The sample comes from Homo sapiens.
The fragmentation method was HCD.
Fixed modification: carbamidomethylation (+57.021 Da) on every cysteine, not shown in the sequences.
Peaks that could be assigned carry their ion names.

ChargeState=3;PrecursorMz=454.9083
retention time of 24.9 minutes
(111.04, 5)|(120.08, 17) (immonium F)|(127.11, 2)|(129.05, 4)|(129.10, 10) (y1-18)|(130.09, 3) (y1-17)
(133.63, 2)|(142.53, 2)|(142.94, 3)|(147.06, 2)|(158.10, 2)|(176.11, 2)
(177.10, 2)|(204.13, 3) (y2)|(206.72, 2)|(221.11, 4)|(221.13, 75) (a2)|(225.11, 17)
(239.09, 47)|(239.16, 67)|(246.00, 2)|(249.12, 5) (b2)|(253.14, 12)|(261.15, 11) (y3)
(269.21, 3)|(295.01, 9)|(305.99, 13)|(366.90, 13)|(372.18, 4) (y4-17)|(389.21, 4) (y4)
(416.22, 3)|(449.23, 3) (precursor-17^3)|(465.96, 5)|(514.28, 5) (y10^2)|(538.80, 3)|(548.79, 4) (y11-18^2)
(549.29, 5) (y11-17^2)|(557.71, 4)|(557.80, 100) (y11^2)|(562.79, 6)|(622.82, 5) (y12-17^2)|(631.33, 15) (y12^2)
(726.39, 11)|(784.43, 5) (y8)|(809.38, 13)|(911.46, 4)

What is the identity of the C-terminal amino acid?
That is lysine (K).

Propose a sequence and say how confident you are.
TFSSRPQAVQGGK
Chance of being right: 0.99

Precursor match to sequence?
theoretical_mz=454.9090; error=-1.5 ppm.

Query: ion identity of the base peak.
mz=557.80; ion=y11^2; description=the last 11 residues (SSRPQAVQGGK), charge 2+

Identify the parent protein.
Translation initiation factor IF-3, mitochondrial (MTIF3, Q9H2K0), residues 222 to 234.